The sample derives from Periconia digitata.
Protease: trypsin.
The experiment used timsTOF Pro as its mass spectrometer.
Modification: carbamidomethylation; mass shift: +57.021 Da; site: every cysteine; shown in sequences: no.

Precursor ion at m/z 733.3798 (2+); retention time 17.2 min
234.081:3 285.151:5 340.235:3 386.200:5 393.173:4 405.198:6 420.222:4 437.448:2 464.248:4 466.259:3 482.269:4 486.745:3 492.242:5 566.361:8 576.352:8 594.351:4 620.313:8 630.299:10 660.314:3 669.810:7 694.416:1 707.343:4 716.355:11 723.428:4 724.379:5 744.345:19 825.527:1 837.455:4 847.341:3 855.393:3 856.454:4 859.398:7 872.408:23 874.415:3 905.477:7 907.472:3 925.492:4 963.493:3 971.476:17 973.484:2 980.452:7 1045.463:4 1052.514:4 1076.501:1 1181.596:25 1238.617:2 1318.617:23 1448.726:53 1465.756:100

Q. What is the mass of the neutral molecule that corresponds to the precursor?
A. Computed: 1464.745 Da. Method: (m/z − 1.00728) × 2.

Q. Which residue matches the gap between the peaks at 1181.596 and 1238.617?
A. Peak-to-peak difference 57.021; matches glycine (G), residue mass 57.021.

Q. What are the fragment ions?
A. y5 630.30, y6 +N 744.35, y10 1181.60, y11 +G 1238.62, b3 +LNG 285.15, b6 +PLV 594.35, a6 566.36

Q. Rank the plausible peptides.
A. LNGPLVQNPQEEK, probability 99%

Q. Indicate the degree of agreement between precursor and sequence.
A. That is an error of -8.3 ppm, since the calculated m/z is 733.3859.

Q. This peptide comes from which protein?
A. Chromatin modification-related protein (PDIGIT_LOCUS7735, A0A9W4XRB5), residues 58 to 70.

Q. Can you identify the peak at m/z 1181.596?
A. The signal at m/z 1181.596 corresponds to y10, namely the last 10 residues (PLVQNPQEEK), charge 1+.

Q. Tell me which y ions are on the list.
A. y5, y6, y10 and y11.